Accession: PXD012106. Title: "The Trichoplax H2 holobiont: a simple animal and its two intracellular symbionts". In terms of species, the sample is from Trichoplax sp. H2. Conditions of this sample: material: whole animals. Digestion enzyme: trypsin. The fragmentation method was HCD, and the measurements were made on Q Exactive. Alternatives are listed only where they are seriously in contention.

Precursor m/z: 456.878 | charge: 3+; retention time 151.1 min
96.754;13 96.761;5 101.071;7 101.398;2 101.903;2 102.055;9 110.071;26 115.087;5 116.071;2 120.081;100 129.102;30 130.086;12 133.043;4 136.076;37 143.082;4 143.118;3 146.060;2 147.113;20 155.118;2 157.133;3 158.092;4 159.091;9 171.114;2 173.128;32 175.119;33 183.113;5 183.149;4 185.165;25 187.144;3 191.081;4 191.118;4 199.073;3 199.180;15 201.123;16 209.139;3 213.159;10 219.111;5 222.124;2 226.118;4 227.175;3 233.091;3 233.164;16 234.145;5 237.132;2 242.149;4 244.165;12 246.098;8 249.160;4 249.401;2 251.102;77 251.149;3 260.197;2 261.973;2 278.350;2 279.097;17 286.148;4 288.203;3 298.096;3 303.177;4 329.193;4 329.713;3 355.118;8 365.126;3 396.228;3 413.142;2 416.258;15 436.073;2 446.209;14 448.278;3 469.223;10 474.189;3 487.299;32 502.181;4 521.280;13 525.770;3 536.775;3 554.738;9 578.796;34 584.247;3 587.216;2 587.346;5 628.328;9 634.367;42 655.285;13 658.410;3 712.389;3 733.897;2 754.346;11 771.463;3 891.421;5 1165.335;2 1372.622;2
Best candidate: IFGC[Carbamidomethyl]HVADYMR - 99%
Mods: carbamidomethylation on C4 | Chemical formula: C60H89N17O16S2 | Calculated monoisotopic mass: 1367.6115 Da | Explained intensity: 32% | Observed mass: 1367.612 Da | Order not shown by the fragments: I1-F2, G3-C4, Y9-M10
Peak assignments: 110.071: immonium H, 120.081: immonium F, 133.043: immonium C(cam), 136.076: immonium Y, 158.092: y1-NH3, 175.119: y1, 233.164: a2, 355.118: internal GC[Carbamidomethyl]H, 365.126: internal FGC[Carbamidomethyl], 446.209: y7 2+, 469.223: y3, 554.738: y9 2+, 584.247: y4, 655.285: y5, 754.346: y6, 891.421: y7